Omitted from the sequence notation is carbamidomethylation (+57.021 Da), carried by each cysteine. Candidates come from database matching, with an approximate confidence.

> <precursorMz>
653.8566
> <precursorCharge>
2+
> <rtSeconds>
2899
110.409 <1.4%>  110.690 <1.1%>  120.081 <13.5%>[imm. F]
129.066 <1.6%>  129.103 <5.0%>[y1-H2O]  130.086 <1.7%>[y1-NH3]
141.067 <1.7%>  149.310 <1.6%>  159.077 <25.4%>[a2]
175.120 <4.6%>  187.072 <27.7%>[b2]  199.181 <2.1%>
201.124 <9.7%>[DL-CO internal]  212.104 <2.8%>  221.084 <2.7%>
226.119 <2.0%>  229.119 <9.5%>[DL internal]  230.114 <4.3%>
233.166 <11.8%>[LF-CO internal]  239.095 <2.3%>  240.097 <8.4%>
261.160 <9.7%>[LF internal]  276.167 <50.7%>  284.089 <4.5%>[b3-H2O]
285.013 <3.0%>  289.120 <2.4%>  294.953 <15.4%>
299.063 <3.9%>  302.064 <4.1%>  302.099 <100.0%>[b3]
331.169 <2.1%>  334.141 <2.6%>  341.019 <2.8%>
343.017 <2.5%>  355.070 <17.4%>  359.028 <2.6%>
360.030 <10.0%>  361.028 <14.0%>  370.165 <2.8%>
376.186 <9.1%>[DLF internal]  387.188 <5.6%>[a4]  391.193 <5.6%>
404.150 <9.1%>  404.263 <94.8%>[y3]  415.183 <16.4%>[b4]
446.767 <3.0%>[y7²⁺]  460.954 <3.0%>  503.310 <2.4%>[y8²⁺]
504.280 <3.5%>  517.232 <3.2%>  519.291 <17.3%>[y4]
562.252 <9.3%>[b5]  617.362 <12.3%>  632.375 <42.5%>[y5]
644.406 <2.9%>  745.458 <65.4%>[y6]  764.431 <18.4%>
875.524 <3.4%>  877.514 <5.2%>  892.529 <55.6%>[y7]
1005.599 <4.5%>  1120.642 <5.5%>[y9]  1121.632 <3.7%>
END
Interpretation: DADLFLLDTRK, very strong
Modified residues: none
Elemental formula: C58H95N15O19
Calculated monoisotopic mass: 1305.6929 Da
Order not fixed by the main ion series: D1-A2, T9-K11

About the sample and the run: Origin (species): Homo sapiens. Digestion enzyme: trypsin. Spectra were acquired by HCD fragmentation.